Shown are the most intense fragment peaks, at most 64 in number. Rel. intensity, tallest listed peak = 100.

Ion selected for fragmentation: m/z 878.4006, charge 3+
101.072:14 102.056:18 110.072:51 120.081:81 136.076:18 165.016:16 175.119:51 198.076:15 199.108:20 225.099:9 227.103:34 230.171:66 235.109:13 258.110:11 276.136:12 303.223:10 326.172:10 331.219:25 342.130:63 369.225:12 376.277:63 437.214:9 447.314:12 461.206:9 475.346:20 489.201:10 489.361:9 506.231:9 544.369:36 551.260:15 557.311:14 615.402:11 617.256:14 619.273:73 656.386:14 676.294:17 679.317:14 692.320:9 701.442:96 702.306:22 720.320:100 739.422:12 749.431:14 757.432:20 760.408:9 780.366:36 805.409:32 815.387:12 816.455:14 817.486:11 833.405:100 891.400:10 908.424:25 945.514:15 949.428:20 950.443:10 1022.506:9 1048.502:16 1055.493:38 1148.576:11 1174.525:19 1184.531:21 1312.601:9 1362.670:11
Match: (tmt)-C(cam)NDTIPEDFQEFQTQNFDR
How sure: 0.99
Next best: none close
Mods: a TMT 6/10/11-plex tag on the N-terminus and carbamidomethylation on C1
Theoretical neutral mass: 2632.1703 Da
Mass error: +3.7 ppm
Bond coverage: 13 of 18
Protein match: Thrombospondin-4 (THBS4, P35443)
Measured neutral mass: 2632.180 Da
Order not shown by the fragments: C1-D3, P6-D8, F17-D18
Matched peaks:
101.072 14 imm(Q)
102.056 18 imm(E)
110.072 51 ?
120.081 81 imm(F)
136.076 18 ?
165.016 16 ?
175.119 51 y(1)+
198.076 15 ?
199.108 20 int(PE-CO)
225.099 9 ?
227.103 34 int(PE)
230.171 66 tag ion
235.109 13 ?
258.110 11 int(QE)
276.136 12 y(4)++
303.223 10 ?
326.172 10 ?
331.219 25 ?
342.130 63 int(PED)
369.225 12 ?
376.277 63 ?
437.214 9 y(3)+
447.314 12 ?
461.206 9 ?
475.346 20 ?
489.201 10 int(PEDF)
489.361 9 ?
506.231 9 ?
544.369 36 ?
551.260 15 y(4)+
557.311 14 ?
615.402 11 ?
617.256 14 int(PEDFQ)
619.273 73 b(3)+
656.386 14 ?
676.294 17 ?
679.317 14 y(5)+
692.320 9 ?
701.442 96 ?
702.306 22 b(4)-H2O+
720.320 100 b(4)+
739.422 12 ?
749.431 14 ?
757.432 20 ?
760.408 9 ?
780.366 36 y(6)+
805.409 32 a(5)+
815.387 12 b(5)-H2O+
816.455 14 ?
817.486 11 ?
833.405 100 b(5)+
891.400 10 y(7)-NH3+
908.424 25 y(7)+
945.514 15 ?
949.428 20 ?
950.443 10 ?
1022.506 9 ?
1048.502 16 ?
1055.493 38 y(8)+
1148.576 11 ?
1174.525 19 b(8)+
1184.531 21 y(9)+
1312.601 9 y(10)+
1362.670 11 ?

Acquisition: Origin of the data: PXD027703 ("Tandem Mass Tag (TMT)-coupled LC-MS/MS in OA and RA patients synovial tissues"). Sampled organism(s): Homo sapiens. Experimental condition: run type: fraction series; material: synovial tissue; mixed groups: rheumatoid arthritis pools and osteoarthritis pools; extract: high pH reversed-phase peptide fraction. The proteins had been digested by trypsin. Mass spectrometer: Q Exactive. Fragmentation method: HCD.